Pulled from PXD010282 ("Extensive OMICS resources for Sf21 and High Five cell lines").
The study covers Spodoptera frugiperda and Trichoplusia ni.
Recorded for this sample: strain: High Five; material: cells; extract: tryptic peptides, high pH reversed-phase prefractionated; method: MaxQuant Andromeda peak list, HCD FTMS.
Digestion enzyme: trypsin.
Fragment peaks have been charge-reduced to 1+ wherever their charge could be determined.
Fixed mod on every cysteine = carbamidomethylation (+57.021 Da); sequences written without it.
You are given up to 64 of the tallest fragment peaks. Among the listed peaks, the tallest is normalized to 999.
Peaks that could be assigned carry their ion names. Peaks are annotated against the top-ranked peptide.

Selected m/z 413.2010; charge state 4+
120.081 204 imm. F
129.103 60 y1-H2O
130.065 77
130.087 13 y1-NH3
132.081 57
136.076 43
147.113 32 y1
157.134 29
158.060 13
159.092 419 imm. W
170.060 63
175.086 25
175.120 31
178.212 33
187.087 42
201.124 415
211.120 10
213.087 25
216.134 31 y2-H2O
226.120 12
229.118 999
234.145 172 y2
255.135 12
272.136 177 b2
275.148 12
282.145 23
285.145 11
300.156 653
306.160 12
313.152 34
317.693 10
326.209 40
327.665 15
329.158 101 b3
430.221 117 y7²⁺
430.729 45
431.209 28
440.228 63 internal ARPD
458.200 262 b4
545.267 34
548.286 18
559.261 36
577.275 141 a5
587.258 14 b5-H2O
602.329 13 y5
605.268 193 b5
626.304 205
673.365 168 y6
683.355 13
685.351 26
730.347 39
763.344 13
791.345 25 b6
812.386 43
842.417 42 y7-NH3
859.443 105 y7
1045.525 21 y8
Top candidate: RN(deam)GEFWWARPDSK (0.99)
Mods: deamidation on N2
Monoisotopic mass: 1648.7746 Da
Mass error: +0.2 ppm
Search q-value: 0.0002
Precursor neutral mass: 1648.775 Da
Stretches of unproven order: R1-N2, R9-D11